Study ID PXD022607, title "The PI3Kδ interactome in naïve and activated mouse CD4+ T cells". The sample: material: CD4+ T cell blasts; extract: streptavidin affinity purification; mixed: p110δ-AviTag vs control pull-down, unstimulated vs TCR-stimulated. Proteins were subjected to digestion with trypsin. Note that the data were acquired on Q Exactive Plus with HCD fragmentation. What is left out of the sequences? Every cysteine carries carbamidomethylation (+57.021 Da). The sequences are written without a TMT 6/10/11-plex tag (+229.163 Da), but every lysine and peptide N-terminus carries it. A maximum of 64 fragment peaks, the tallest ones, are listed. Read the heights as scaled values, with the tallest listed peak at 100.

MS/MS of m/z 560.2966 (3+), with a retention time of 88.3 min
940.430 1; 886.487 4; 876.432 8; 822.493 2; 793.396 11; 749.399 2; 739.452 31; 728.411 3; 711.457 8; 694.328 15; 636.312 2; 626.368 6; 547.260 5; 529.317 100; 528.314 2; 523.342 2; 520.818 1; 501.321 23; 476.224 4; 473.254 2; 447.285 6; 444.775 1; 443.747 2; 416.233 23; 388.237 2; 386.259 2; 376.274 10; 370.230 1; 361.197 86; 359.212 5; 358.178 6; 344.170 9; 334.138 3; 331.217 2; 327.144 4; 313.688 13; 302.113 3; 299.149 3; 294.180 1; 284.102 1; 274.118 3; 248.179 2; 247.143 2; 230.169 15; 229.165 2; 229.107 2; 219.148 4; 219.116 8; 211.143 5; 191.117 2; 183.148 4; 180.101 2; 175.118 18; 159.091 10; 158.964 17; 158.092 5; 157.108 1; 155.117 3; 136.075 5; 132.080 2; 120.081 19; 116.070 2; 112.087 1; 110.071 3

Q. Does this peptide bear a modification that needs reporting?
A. Affirmative: oxidation on M6 and deamidation on N10.

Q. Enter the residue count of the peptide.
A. 12 residues long.

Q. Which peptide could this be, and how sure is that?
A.
  EGLPLM[Oxidation]VFAN[Deamidated]WR | 99%

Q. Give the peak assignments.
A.
  112.09 immonium R-NH3
  120.08 immonium F
  157.11 y_1-H2O+
  158.09 y_1-NH3+
  159.09 immonium W
  175.12 y_1+
  183.15 LP-CO internal
  211.14 LP internal
  219.15 VF-CO internal
  230.17 whole tag
  247.14 VF internal
  274.12 N[Deamidated]W-CO internal
  302.11 N[Deamidated]W internal
  331.22 a_1+
  334.14 FAN[Deamidated] internal
  344.17 y_2-NH3+
  358.18 PLM[Oxidation] internal
  359.21 b_1+
  361.20 y_2+
  388.24 a_2+
  416.23 b_2+
  476.22 y_3+
  501.32 a_3+
  529.32 b_3+
  547.26 y_4+
  626.37 b_4+
  694.33 y_5+
  711.46 a_5+
  739.45 b_5+
  793.40 y_6+
  822.49 b_6-CH4SO+
  876.43 y_7-CH4SO+
  886.49 b_6+
  940.43 y_7+

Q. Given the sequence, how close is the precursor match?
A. m/z (calc) = 560.2990; error = -4.3 ppm.

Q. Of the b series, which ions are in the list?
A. b1, b2, b3, b4, b5 and b6.